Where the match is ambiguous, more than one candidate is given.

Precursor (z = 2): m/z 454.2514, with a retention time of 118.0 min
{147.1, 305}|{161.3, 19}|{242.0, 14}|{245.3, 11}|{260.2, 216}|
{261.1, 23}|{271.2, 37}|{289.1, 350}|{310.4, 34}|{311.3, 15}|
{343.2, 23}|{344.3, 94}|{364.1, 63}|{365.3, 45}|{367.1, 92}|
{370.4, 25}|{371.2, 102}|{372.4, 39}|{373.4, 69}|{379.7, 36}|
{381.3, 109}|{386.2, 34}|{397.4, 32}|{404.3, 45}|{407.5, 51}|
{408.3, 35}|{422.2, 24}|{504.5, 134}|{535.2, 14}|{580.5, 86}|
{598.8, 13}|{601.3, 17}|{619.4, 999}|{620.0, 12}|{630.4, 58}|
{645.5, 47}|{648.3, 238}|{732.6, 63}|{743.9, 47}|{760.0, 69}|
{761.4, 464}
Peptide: [Formyl]-FLDMLIK - fair, 80%
Neutral mass: 906.488 Da
Labelled peaks: 147.1 is y1; 260.2 is y2; 373.4 is y3; 504.5 is y4; 619.4 is y5; 310.4 is y5^2; 732.6 is y6; 367.1 is y6^2; 289.1 is b2; 404.3 is b3; 648.3 is b5; 761.4 is b6; 271.2 is b2-H2O; 386.2 is b3-H2O; 630.4 is b5-H2O

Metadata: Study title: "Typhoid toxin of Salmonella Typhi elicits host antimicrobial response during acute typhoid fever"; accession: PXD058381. The sample originates from Homo sapiens. Experimental condition: material: blood plasma, immunodepleted of 14 abundant proteins. Proteins were subjected to digestion with trypsin. Spectra from LTQ Orbitrap Elite, fragmentation method CID. Expect fragment mass errors of up to 0.5 m/z.